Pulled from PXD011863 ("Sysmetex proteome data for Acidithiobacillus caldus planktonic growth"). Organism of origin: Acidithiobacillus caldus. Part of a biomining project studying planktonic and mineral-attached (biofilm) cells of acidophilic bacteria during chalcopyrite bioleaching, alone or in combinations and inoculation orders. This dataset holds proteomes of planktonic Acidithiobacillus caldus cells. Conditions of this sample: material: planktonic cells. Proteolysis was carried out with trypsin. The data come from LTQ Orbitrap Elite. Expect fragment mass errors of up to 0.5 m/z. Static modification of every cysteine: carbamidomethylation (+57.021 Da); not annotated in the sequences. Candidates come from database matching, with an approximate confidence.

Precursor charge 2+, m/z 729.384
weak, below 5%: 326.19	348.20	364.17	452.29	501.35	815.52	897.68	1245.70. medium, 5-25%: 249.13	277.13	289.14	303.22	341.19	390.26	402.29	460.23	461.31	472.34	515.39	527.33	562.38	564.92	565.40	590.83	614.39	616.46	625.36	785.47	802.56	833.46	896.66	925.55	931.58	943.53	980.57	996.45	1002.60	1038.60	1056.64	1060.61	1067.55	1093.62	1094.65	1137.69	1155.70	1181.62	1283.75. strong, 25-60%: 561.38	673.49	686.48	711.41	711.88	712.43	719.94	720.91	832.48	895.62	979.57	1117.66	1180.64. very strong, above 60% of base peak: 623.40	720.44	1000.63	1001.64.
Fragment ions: y2 (303.22), b3 (341.19), y3 (402.29), y4 (515.39), b5 (527.33), y11-H2O++ (614.39), y5 (616.46), y11++ (623.40), y6 (673.49), precursor-H2O++ (720.44), b7 (785.47), y7 (802.56), b9-H2O (925.55), y8 (931.58), b9 (943.53), b10-H2O (1038.60), b10 (1056.64), y9 (1060.61), y10 (1117.66), b11-H2O (1137.69), b11 (1155.70), y11 (1245.70), b12 (1283.75)
Sequence: VLQGEEEGTLVQR (0.99)
PTMs: none; Molecular formula: C61H104N18O23; Calculated monoisotopic mass: 1456.7522 Da; Protein match: Uridylate kinase (pyrH, A0A1E7Z0Q3); Protein positions: 227-239; Species: Acidithiobacillus caldus; Neutral mass: 1456.753 Da